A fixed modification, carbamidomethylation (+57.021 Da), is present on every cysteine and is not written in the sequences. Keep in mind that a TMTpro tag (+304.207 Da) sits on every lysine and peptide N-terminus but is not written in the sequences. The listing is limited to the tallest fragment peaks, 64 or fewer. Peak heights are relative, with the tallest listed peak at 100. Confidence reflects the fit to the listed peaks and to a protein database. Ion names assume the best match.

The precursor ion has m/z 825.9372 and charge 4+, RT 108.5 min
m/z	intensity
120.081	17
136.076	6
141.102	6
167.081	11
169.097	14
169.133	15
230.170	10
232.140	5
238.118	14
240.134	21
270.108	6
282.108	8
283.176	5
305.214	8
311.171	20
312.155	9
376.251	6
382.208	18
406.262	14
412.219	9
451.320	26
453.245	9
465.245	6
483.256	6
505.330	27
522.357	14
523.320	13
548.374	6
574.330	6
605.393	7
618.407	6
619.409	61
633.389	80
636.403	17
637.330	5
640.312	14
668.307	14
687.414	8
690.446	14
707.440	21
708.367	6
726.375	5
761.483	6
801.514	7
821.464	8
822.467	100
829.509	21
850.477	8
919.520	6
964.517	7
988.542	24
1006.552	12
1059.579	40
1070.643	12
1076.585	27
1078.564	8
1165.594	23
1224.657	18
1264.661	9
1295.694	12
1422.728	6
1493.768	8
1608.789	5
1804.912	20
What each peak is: Y immonium at 136.08, y2 at 232.14, int(GPD) at 270.11, tag ion at 305.21, int(PVD) at 312.16, b1 at 406.26, b2 at 505.33, y5 at 574.33, a3 at 605.39, b3 at 633.39, y6 at 687.41, a5 at 801.51, b5 at 829.51, y7 at 850.48, y8 at 964.52, y9 at 1078.56, y10 at 1165.59, y11 at 1264.66, y13 at 1422.73, y14 at 1493.77, y15 at 1608.79, y17 at 1804.91
Likeliest peptide: TVQPVPMGPDGLPVDASAVSNNYIQTLGR
Probability correct: 0.99
Formula: C138[13C]7H235N37[15N]2O46S | Matched intensity: 30%

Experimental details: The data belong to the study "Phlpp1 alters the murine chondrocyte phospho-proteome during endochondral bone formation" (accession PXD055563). The analysed material came from Mus musculus. Enzymatic digestion was performed using trypsin. The instrument was Orbitrap Fusion Lumos.